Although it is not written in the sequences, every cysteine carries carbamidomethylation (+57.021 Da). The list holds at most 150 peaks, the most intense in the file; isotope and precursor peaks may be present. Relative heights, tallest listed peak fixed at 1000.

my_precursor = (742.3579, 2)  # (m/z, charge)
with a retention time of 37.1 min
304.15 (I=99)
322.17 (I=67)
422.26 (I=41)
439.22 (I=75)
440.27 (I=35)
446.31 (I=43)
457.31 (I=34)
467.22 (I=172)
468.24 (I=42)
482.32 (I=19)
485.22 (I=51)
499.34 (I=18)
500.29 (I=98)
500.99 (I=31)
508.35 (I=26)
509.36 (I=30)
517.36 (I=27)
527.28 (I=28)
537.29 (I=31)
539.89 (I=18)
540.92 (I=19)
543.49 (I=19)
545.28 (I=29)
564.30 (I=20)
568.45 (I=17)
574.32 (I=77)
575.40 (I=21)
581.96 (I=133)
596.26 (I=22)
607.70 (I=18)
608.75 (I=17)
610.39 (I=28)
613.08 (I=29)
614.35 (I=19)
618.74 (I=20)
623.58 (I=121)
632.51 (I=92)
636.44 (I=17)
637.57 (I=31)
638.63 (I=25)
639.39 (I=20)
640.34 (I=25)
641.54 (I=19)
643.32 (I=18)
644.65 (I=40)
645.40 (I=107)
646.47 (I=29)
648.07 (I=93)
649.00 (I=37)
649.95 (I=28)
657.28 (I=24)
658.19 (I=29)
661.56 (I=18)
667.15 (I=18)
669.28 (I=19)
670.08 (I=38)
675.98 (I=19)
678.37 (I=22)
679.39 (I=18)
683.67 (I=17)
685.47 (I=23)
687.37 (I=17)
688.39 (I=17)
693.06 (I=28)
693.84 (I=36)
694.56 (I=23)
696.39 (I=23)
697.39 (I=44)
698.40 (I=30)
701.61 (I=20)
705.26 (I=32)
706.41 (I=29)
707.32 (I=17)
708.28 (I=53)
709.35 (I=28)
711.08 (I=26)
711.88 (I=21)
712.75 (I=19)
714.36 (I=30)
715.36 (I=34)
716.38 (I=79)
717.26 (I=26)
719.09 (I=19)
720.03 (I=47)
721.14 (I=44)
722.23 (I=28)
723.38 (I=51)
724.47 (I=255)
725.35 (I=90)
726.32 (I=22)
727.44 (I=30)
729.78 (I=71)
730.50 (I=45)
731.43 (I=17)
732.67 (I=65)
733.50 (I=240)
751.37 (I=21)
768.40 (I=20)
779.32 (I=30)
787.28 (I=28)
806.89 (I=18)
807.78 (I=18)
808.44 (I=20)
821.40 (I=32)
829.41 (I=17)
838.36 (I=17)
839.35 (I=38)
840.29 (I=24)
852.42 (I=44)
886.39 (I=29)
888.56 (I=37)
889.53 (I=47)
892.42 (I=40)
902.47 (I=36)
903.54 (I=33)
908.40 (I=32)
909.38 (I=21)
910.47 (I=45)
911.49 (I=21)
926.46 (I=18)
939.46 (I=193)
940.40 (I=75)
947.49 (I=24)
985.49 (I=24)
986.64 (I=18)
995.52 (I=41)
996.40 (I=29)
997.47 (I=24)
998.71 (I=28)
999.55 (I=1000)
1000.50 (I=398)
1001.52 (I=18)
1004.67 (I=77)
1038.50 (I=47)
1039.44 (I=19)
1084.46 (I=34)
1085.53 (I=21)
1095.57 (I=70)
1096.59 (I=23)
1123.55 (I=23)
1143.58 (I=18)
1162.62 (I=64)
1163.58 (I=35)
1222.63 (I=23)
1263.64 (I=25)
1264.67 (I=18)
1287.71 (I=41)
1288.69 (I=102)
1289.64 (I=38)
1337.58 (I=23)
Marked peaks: 304.15 = b3-H2O, 322.17 = b3, 446.31 = y4, 457.31 = a4, 467.22 = b4-H2O, 468.24 = b4-H2O isotope, 485.22 = b4, 500.29 = y5-NH3 or y11++, 517.36 = y5, 574.32 = y6, 575.40 = y6 isotope, 581.96 = y12++, 623.58 = y13-H2O++, 632.51 = y13++, 645.40 = y7, 646.47 = y7 isotope, 697.39 = b6, 716.38 = y8, 717.26 = y8 isotope, 733.50 = precursor-H2O++, 768.40 = b7, 821.40 = b8-H2O, 839.35 = b8, 840.29 = b8 isotope, 892.42 = b9-H2O, 902.47 = y10, 910.47 = b9, 911.49 = b9 isotope, 939.46 = a10, 999.55 = y11, 1000.50 = y11 isotope, 1038.50 = b11, 1039.44 = b11 isotope, 1162.62 = y12, 1163.58 = y12 isotope, 1263.64 = y13, 1264.67 = y13 isotope, 1337.58 = b14
Leading candidate: GYTYPDAAAGADIAK
Est. probability: 99%
Next best: none found
Modified residues: none | Mass error: +1.5 ppm | Matched intensity: 50% | Bond coverage: 11 of 14 | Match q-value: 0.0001 | Source protein: Transmembrane copper transporter CTR1 (CTR1, Q4U0V9) | Protein's organism: Chlamydomonas reinhardtii

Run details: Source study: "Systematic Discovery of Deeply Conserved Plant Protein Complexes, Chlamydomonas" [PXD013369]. This one is from Chlamydomonas reinhardtii. Sample conditions: run type: fraction series; material: whole cells; fraction: 50. The digestion used trypsin. Fragmentation technique: CID. MS2 resolution: low (0.5 m/z tolerance).